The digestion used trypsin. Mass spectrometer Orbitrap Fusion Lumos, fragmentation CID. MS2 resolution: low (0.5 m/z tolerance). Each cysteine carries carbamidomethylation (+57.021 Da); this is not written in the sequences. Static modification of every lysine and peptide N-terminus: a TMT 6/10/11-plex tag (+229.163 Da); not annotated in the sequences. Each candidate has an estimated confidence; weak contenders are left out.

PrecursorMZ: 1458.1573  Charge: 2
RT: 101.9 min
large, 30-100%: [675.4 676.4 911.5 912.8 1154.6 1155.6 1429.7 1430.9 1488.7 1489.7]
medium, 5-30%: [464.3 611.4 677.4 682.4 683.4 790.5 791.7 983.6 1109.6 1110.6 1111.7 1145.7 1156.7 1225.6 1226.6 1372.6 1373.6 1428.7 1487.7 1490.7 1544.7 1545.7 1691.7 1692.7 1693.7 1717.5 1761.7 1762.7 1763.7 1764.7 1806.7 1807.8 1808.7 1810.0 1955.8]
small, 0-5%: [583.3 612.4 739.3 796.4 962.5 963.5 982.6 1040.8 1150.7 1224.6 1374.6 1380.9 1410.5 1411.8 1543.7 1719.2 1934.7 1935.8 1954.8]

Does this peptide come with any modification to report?
No reportable modification.

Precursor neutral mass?
The expression (m/z − 1.00728) × 2 evaluates to 2914.300 Da.

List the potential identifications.
1. AYFAGGDAGDAFDGFDFGDDPSDK, 99%

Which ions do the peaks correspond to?
464.3 [b2], 583.3 [a3], 611.4 [b3], 612.4 [b3 13C], 675.4 [y4], 676.4 [y4 13C], 682.4 [b4], 739.3 [b5], 790.5 [y5], 796.4 [b6], 911.5 [b7], 962.5 [y7], 982.6 [b8], 1109.6 [y8], 1154.6 [b10], 1224.6 [y9], 1225.6 [b11], 1226.6 [y22(2+)], 1372.6 [b12], 1411.8 [y11-NH3], 1428.7 [y11], 1487.7 [b13], 1543.7 [y12], 1544.7 [b14], 1545.7 [b14 13C], 1691.7 [b15], 1761.7 [y14], 1806.7 [b16]

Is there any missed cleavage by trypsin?
Missed cleavages: none.

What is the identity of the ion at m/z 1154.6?
The ion b10 accounts for m/z 1154.6: the first 10 residues (AYFAGGDAGD), charge 1+.